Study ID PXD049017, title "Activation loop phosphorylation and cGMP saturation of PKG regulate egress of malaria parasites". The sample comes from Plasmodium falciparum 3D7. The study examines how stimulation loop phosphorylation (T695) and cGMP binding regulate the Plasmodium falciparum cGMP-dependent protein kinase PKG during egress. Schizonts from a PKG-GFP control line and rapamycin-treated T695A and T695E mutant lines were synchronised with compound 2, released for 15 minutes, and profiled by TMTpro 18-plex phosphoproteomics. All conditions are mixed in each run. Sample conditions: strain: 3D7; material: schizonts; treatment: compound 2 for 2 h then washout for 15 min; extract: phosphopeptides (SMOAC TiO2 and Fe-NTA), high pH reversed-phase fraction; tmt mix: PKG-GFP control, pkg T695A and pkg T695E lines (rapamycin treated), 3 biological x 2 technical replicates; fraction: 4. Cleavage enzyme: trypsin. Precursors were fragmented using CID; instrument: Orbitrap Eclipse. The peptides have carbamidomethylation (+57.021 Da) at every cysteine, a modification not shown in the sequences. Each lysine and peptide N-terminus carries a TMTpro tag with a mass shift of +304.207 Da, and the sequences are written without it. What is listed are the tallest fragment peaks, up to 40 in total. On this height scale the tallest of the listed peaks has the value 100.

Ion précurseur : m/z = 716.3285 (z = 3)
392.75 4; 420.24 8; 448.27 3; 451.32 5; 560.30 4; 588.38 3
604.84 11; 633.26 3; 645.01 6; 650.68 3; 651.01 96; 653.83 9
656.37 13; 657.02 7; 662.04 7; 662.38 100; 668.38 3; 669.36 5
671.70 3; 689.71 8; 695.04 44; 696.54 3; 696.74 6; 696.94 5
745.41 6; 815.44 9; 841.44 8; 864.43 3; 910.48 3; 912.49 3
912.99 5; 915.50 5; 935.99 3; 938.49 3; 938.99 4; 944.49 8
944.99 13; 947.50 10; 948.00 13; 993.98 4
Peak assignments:
392.75	y_4++
448.27	y_5-H2O++
451.32	y_1+
588.38	y_2+
633.26	b_8-H3PO4++
Interpretation: EAHS(+79.97)ES(+79.97)EEPVHK - 0.90
Formula: C73[13C]14H139N19[15N]4O35P2
Monoisotopic mass: 2145.9630 Da
Mass error: +0.3 ppm
Neutral mass: 2145.964 Da